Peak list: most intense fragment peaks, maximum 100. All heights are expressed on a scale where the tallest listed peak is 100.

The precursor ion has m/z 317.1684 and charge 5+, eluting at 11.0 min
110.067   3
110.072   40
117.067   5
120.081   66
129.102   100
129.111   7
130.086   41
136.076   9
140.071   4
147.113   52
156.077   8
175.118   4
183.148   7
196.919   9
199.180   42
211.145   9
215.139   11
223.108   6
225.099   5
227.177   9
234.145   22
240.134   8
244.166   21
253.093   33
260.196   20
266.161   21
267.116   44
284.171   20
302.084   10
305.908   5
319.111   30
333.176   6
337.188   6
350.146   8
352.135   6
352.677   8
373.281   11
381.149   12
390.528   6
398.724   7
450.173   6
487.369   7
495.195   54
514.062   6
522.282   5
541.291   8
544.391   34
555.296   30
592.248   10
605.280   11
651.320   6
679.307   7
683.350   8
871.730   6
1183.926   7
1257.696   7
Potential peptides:
#1 DHQNPLILETHHK (99%)
Chemical formula: C69H108N22O21; Calculated mass: 1580.8059 Da; Intensity explained: 42%; Backbone bonds with an ion: 8 of 12; Species: Helicobacter pylori; Precursor neutral mass: 1580.806 Da; Residues the ladder does not order: D1-H2, T10-H11
Fragment matches: {"110.07": "imm H", "129.10": "y1-H2O+", "130.09": "y1-NH3+", "147.11": "y1+", "225.10": "a2+", "253.09": "b2+", "266.16": "y2-H2O+", "284.17": "y2+", "381.15": "b3+", "495.20": "b4+", "522.28": "y4+", "592.25": "b5+", "651.32": "y5+"}

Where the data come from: Recorded for this sample: organism: Helicobacter pylori. The digestion used trypsin.